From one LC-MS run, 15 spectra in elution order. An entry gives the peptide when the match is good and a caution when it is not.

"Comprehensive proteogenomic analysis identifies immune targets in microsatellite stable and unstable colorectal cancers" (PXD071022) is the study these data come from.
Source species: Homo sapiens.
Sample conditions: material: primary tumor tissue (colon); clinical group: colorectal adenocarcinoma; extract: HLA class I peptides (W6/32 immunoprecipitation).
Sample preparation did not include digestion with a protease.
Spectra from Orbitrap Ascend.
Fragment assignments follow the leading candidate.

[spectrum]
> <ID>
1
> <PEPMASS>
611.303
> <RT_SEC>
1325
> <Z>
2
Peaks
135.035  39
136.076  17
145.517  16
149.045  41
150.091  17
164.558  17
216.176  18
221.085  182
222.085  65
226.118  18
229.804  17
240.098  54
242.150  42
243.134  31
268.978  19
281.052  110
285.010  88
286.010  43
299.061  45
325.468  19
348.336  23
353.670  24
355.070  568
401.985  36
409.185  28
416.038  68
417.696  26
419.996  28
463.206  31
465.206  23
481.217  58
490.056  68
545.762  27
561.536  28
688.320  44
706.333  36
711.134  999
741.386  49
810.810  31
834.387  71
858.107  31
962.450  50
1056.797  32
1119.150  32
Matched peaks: y2-H2O = 242.150, y2-NH3 = 243.134, b6++ = 353.670, b7-NH3++ = 409.185, b7++ = 417.696, b4-H2O = 463.206, b4 = 481.217, b9++ = 545.762, b6-H2O = 688.320, b6 = 706.333, y6 = 741.386, b7 = 834.387, b8 = 962.450
Best match: QHSQPQQQQL, 90%
Intensity explained: 16% | Protein: Homeobox protein Hox-D9 (HOXD9, P28356) | Protein positions: 261-270 | Species: Homo sapiens | Stretches of unproven order: Q1-Q4, P5-Q6

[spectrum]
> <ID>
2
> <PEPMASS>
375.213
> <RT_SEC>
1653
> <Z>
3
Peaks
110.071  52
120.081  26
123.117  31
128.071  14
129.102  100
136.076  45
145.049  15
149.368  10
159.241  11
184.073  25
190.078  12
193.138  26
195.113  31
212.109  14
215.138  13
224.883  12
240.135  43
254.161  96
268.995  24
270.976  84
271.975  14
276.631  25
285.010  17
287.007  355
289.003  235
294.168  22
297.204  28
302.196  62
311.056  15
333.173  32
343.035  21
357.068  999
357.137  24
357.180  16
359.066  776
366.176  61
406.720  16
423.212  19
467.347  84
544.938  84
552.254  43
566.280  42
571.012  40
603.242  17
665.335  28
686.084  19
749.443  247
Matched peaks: imm. H = 110.071, b3++ = 212.109, b4++ = 276.631, b2 = 294.168, b5++ = 333.173, b3 = 423.212, b4 = 552.254, b5 = 665.335
Best match: RHEELAQKI, 80%

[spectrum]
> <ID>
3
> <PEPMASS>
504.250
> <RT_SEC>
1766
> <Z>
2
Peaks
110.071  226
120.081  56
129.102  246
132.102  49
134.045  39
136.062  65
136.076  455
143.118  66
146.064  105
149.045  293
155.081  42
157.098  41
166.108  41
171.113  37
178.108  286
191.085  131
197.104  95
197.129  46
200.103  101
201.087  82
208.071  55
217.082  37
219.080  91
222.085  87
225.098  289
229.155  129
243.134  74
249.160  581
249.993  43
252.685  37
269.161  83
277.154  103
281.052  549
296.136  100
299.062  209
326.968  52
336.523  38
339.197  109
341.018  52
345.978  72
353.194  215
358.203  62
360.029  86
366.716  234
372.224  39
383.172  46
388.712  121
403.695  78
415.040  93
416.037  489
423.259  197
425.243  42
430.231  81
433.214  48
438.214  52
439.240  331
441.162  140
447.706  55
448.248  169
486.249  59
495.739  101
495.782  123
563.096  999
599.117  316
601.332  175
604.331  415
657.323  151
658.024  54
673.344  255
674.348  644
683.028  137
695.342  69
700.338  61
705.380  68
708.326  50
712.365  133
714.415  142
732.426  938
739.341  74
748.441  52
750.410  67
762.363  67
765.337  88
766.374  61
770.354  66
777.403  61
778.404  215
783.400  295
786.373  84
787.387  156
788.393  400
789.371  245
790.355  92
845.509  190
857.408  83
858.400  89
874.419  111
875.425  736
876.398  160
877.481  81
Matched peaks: imm. H = 110.071, y1 = 132.102, a2 = 197.104, b2 = 225.098, y2 = 269.161, b3 = 296.136, b4 = 383.172, prec-NH3++ = 495.739, y6-NH3 = 695.342, y6 = 712.365, b7 = 739.341, y7-NH3 = 766.374, y7 = 783.400, b8 = 876.398
Best match: SHASIENHI, 90%
Intensity explained: 11% | Protein: A disintegrin and metalloproteinase with thrombospondin motifs 5 (ADAMTS5, Q9UNA0) | Protein positions: 303-311 | Species: Homo sapiens | Stretches of unproven order: S1-H2, I5-N7

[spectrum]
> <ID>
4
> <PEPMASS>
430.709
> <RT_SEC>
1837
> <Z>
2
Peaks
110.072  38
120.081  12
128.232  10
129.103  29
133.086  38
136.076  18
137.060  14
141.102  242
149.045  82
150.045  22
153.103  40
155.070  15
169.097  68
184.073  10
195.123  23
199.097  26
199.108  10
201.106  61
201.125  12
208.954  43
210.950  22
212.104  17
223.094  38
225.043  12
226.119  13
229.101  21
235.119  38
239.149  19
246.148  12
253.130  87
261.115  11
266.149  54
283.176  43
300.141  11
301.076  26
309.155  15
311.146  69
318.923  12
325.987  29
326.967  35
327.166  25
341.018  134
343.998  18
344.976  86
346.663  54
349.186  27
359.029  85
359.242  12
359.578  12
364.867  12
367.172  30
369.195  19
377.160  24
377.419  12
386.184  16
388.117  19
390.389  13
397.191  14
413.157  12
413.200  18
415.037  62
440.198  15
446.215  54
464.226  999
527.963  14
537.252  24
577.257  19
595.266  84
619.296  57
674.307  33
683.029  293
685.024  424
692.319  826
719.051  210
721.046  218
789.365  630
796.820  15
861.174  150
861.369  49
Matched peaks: imm. H = 110.072, a2 = 141.102, b2 = 169.097, PM-CO internal = 201.106, PGG internal = 212.104, PM internal = 229.101, y2-H2O = 235.119, y2 = 253.130, b3 = 266.149, PGGP internal = 309.155, y7++ = 346.663, y4 = 367.172, a4 = 369.195, b4 = 397.191, PMPGG internal = 440.198, y5 = 464.226, PPMPGG internal = 537.252, y6 = 595.266, y7 = 692.319, y8 = 789.365
Best match: APPMPGGPH, 99%
Intensity explained: 54% | Protein: MAPK-interacting and spindle-stabilizing protein-like (MAPK1IP1L, Q8NDC0) | Protein positions: 234-242 | Species: Homo sapiens | Stretches of unproven order: P8-H9

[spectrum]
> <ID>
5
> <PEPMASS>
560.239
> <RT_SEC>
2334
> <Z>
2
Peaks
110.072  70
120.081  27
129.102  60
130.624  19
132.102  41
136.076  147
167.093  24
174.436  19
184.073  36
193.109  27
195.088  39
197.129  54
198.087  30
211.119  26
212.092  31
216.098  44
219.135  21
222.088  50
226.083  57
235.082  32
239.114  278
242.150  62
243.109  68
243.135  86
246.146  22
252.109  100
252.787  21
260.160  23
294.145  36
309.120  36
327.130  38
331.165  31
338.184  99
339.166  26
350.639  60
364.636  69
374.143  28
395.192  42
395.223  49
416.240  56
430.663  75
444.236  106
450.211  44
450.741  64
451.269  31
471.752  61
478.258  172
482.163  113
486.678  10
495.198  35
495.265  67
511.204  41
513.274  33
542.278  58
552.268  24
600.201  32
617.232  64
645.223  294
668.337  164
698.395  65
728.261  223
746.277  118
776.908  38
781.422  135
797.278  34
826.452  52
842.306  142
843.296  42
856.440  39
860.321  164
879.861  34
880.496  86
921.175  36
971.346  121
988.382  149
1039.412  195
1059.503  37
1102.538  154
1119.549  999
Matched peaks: imm. H = 110.072, y1 = 132.102, imm. Y = 136.076, b2-NH3 = 235.082, y2-H2O = 242.150, y2-NH3 = 243.135, b2 = 252.109, y2 = 260.160, b6-H2O++ = 364.636, b7++ = 430.663, b4 = 482.163, a5 = 617.232, b5 = 645.223, b6-H2O = 728.261, b6 = 746.277, b7-H2O = 842.306, b7-NH3 = 843.296, b7 = 860.321, b8-NH3 = 971.346, b8 = 988.382
Best match: NHDDYTNQI, 99%
Intensity explained: 33% | Protein: Voltage-dependent calcium channel subunit alpha-2/delta-1 (CACNA2D1, P54289) | Protein positions: 863-871 | Species: Homo sapiens | Stretches of unproven order: N1-H2
Another precursor seems to contribute: THVLPSHQSL/2 at m/z 559.80, with y2 = 219.135, b2 = 239.114, b3 = 338.184, b4 = 451.269, y6 = 668.337, y7 = 781.422

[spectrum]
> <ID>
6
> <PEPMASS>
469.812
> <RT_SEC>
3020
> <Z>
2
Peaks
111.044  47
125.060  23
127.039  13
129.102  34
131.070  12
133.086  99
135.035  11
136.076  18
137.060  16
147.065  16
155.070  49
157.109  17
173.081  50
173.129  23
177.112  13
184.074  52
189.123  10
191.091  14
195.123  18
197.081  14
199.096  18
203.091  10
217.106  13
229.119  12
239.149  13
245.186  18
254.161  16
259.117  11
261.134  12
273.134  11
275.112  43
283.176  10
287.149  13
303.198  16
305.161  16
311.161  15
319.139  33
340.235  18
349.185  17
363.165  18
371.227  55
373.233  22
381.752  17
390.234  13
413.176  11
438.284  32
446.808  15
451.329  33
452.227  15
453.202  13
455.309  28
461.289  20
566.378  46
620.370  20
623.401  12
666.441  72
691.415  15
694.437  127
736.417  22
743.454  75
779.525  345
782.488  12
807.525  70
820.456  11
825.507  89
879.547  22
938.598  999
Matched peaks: y2 = 245.186, b2 = 254.161, b6-H2O++ = 303.198, b4 = 438.284, b5 = 566.378, b6 = 623.401, a7 = 666.441, b7 = 694.437, a8 = 779.525, b8 = 807.525
Best match: RPALKGAIL, 90%
Intensity explained: 24% | Protein: Glutamate receptor 3 (GRIA3, P42263) | Protein positions: 142-150 | Species: Homo sapiens | Stretches of unproven order: R1-P2, A3-L4

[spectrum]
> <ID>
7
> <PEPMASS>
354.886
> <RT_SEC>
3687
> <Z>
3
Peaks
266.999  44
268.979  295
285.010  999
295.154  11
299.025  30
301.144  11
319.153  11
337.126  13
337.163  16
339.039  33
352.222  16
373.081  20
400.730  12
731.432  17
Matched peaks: b7-H2O++ = 400.730, b6 = 731.432
Best match: LNHPRISIL, 60%

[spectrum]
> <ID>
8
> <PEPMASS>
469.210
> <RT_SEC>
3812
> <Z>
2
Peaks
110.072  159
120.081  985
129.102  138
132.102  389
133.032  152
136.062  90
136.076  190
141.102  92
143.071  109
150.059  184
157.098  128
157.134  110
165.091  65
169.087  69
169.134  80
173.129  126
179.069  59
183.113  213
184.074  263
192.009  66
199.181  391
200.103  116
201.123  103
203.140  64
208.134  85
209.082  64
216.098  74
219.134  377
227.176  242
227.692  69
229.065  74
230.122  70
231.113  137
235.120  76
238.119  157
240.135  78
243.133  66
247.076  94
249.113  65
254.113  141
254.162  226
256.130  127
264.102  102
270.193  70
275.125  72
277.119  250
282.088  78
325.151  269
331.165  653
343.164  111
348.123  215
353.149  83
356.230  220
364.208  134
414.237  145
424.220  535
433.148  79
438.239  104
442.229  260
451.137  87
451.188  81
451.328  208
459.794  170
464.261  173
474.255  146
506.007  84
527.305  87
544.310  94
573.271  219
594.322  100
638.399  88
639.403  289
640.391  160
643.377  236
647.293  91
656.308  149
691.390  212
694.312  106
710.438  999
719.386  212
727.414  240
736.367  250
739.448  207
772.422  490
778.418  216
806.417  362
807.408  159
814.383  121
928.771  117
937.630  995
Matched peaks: y1 = 150.059, a2 = 157.098, b3-H2O = 238.119, y2-NH3 = 247.076, b3 = 256.130, y2 = 264.102, b4-H2O = 325.151, b4 = 343.164, y3-NH3 = 348.123, a5 = 414.237, b5-H2O = 424.220, b5 = 442.229, b6 = 573.271, b7-H2O = 656.308
Best match: SPASVMTNM, 90%
Intensity explained: 16% | Protein: TSC22 domain family protein 1 (TSC22D1, Q15714) | Protein positions: 285-293 | Species: Homo sapiens | Stretches of unproven order: S1-A3

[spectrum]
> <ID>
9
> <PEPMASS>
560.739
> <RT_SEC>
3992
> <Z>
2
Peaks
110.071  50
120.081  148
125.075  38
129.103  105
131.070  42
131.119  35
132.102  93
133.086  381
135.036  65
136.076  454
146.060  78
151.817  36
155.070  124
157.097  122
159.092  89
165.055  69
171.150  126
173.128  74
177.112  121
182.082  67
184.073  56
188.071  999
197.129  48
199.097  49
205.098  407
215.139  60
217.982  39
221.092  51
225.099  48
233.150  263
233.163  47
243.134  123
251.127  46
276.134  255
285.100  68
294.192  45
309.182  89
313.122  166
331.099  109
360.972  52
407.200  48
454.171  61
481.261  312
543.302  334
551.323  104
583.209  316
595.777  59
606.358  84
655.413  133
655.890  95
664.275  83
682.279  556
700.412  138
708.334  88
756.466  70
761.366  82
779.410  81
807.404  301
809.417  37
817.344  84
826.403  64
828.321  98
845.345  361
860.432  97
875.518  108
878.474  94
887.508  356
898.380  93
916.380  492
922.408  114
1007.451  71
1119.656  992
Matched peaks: imm. H = 110.071, imm. Y = 136.076, imm. W = 159.092, y1 = 205.098, b2 = 225.099, y2 = 276.134, b4 = 454.171, b5 = 583.209, b6-H2O = 664.275, b6 = 682.279, a7 = 817.344, b7-NH3 = 828.321, b7 = 845.345, b8-H2O = 898.380, b8 = 916.380
Best match: SHDNEVYAW, 99%
Intensity explained: 30% | Protein: Probable E3 ubiquitin-protein ligase HERC1 (HERC1, Q15751) | Protein positions: 681-689 | Species: Homo sapiens | Stretches of unproven order: S1-H2, D3-N4

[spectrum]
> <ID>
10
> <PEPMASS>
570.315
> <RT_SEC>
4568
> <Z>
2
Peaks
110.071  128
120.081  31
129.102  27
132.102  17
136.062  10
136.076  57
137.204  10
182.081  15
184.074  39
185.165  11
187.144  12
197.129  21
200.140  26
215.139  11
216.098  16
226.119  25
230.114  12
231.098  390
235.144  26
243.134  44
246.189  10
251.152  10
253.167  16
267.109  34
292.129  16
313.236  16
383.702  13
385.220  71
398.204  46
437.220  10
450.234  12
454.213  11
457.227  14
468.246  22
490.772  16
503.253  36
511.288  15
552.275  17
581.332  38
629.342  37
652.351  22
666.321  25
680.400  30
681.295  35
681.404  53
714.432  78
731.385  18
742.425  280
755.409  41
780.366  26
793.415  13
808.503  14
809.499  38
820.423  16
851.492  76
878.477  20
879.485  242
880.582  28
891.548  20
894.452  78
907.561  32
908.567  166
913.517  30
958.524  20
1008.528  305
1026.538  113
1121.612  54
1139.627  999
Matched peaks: imm. H = 110.071, imm. F = 120.081, y1 = 132.102, y2-H2O = 243.134, b2-NH3 = 253.167, b3 = 385.220, y3 = 398.204, y4 = 511.288, b5 = 629.342, a6 = 714.432, b6 = 742.425, y6 = 755.409, a7 = 851.492, b7 = 879.485, b8 = 1008.528, y8 = 1026.538, prec = 1139.627
Best match: IRDPFIHEI, 99%
Intensity explained: 60% | Stretches of unproven order: R2-D3, P4-F5

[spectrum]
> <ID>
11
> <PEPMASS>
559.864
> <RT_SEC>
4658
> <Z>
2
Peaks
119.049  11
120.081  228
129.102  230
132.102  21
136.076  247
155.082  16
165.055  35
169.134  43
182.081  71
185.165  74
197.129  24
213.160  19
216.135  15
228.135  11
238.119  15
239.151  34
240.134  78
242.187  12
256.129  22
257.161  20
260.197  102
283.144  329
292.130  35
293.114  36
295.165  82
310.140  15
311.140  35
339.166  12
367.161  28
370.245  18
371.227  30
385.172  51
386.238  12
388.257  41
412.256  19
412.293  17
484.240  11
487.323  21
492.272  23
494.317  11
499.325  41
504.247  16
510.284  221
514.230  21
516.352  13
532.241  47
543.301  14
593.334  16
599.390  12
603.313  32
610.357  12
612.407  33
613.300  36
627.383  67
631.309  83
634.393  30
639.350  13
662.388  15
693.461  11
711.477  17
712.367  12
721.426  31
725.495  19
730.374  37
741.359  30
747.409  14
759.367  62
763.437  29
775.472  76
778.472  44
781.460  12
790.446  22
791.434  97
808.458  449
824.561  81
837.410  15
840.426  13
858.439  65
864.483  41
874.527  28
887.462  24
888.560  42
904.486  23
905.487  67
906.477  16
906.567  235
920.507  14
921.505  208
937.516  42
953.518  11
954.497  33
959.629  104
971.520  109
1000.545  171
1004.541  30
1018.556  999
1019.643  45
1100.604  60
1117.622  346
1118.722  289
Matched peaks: y1 = 132.102, imm. Y = 136.076, a2 = 185.165, b2 = 213.160, y2 = 295.165, b8++ = 494.317, b6-H2O = 693.461, b6 = 711.477, y6 = 778.472, b7 = 824.561, y7-H2O = 888.560, y7 = 906.567, y8 = 1019.643, prec = 1118.722
Best match: VLKEKLIYL, 90%
Intensity explained: 18% | Protein: Cytospin-B (SPECC1, Q5M775) | Protein positions: 249-257 | Species: Homo sapiens | Stretches of unproven order: E4-L6
Another precursor seems to contribute: VPGTEFVQKL/2 at m/z 559.32, with b2 = 197.129, y2 = 260.197, y3 = 388.257, b5 = 484.240, y4 = 487.323, b6 = 631.309, y5 = 634.393, b7 = 730.374, y6 = 763.437, b8 = 858.439, y7 = 864.483, y8 = 921.505, y9 = 1018.556

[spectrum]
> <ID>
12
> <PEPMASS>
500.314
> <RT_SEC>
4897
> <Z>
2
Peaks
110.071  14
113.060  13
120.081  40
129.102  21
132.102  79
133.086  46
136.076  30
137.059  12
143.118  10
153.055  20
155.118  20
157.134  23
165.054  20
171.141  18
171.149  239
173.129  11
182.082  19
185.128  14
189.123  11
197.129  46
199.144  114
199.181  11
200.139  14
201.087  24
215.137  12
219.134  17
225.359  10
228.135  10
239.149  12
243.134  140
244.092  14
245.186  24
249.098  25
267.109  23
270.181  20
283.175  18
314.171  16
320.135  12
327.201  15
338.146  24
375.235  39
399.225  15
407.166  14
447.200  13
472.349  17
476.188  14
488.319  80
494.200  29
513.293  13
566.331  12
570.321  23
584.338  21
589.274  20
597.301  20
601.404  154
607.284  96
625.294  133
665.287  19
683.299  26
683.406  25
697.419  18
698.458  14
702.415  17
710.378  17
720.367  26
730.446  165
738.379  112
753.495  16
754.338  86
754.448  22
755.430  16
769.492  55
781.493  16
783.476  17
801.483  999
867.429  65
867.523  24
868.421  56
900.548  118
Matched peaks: a2 = 171.149, b2 = 199.144, AE internal = 201.087, EL-CO internal = 215.137, y2 = 219.134, EL internal = 243.134, b3 = 270.181, AEL internal = 314.171, y3 = 375.235, b4 = 399.225, y4 = 488.319, y5 = 601.404, y6 = 730.446, a7 = 753.495, b7 = 781.493, y7-H2O = 783.476, y7 = 801.483, y8 = 900.548
Best match: VVAELLRTV, 99%
Intensity explained: 56% | Protein: Protein tweety homolog 3 (TTYH3, Q9C0H2) | Protein positions: 324-332 | Species: Homo sapiens | Stretches of unproven order: T8-V9

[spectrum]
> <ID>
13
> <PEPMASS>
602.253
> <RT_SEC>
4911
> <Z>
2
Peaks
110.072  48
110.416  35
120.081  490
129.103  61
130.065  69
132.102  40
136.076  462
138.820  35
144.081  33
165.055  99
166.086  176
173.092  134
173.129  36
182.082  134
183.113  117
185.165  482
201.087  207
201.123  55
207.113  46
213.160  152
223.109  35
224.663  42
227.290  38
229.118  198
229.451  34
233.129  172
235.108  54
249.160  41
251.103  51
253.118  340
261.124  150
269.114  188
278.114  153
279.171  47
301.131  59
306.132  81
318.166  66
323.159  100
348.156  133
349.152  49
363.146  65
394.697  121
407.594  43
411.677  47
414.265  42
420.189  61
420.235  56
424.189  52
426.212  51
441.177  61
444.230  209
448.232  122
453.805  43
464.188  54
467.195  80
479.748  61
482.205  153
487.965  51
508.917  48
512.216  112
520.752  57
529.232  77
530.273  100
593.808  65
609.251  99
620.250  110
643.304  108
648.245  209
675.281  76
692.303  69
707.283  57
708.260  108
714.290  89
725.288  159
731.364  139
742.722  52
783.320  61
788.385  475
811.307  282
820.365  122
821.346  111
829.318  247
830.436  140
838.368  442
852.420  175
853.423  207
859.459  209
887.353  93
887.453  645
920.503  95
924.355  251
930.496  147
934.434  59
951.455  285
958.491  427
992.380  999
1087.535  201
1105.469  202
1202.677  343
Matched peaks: imm. Y = 136.076, y1 = 182.082, y2-H2O = 251.103, y2 = 269.114, b2 = 278.114, b3 = 441.177, b4 = 512.216, y4 = 529.232, b5 = 675.281, y5 = 692.303
Best match: YNYAYPYSY, 90%
Intensity explained: 10% | Protein: Leukocyte receptor cluster member 8 (LENG8, Q96PV6) | Protein positions: 93-101 | Species: Homo sapiens | Stretches of unproven order: Y1-N2, P6-Y7
Another precursor seems to contribute: VLYDMTHYY/2 at m/z 602.77, with b2 = 213.160, y3 = 482.205, y5 = 714.290, y6 = 829.318, y7 = 992.380, y8 = 1105.469

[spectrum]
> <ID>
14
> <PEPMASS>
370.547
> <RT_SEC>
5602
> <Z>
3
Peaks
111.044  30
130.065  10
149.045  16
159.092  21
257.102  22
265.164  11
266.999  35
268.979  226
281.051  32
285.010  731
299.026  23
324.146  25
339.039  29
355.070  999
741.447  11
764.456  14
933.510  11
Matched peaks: imm. W = 159.092, b2 = 324.146
Best match: WHAGKVWLI, 60%

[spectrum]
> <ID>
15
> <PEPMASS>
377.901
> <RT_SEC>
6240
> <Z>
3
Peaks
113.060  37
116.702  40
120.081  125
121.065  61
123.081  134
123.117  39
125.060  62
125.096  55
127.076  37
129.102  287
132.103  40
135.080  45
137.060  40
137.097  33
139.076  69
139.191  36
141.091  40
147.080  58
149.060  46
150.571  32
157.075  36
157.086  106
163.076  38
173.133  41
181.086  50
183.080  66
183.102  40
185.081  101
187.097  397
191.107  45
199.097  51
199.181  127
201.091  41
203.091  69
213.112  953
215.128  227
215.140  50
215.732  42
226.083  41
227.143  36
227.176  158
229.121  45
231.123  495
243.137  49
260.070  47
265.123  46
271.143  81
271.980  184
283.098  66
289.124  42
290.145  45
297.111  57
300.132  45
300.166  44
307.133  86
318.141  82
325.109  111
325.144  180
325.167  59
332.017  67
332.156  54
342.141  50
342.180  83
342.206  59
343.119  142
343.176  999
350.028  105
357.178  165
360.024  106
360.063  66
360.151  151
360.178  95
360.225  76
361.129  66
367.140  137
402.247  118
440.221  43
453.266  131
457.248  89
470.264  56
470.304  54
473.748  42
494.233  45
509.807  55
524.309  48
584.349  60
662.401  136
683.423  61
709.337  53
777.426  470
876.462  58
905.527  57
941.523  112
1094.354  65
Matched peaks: imm. F = 120.081, y1 = 132.103, a2 = 199.181, b4-NH3++ = 227.143, b2 = 227.176, y2-NH3 = 229.121, y3 = 402.247, y7++ = 453.266, b4 = 470.304, y8++ = 509.807, y5 = 662.401, y6 = 777.426, y7 = 905.527
Best match: LLKDFLRNL, 99%
Intensity explained: 16% | Protein: Rac GTPase-activating protein 1 (RACGAP1, Q9H0H5) | Protein positions: 421-429 | Species: Homo sapiens | Stretches of unproven order: F5-L6, R7-N8